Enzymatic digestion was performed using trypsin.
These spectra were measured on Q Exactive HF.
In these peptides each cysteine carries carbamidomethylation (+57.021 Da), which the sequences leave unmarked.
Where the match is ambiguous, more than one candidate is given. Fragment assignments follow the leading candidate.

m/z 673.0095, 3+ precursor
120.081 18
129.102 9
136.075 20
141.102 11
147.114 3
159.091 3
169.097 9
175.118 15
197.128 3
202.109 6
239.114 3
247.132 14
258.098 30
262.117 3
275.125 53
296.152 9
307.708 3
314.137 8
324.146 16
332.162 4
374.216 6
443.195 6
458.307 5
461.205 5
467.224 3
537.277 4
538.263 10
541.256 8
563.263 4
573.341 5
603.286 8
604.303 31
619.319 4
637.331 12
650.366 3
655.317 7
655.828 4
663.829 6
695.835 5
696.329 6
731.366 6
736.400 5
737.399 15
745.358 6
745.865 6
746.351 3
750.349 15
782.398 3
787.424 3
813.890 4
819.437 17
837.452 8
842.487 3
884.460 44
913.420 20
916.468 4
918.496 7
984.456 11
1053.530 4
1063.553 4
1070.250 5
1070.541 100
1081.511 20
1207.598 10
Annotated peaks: 175.118 -> y1; 374.216 -> y3; 603.286 -> y5; 750.349 -> y6; 913.420 -> y7; 984.456 -> y8; 1081.511 -> y9; 541.256 -> y9 2+; 467.224 -> b4; 538.263 -> b5; 637.331 -> b6; 736.400 -> b7; 837.452 -> b8; 619.319 -> b6-H2O; 819.437 -> b8-H2O; 918.496 -> b9-H2O; 813.890 -> b15-NH3 2+; 332.162 -> int. PAY; 120.081 -> immonium F; 136.075 -> immonium Y
Match: EVTHAVVTVPAYFNDAQR (firm, 99%)
Elemental formula: C90H137N25O28
Calculated mass: 2016.0065 Da
Precursor error: +0.1 ppm
Matched intensity: 30%
Bonds covered: 12 of 17
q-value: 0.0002
Measured neutral mass: 2016.007 Da
Likely interfering peptide: HHWFSLFNTR [z=2] - 275.125 -> b2; 461.205 -> b3; 537.277 -> y4; 650.366 -> y5; 737.399 -> y6; 884.460 -> y7; 1070.541 -> y8; 1207.598 -> y9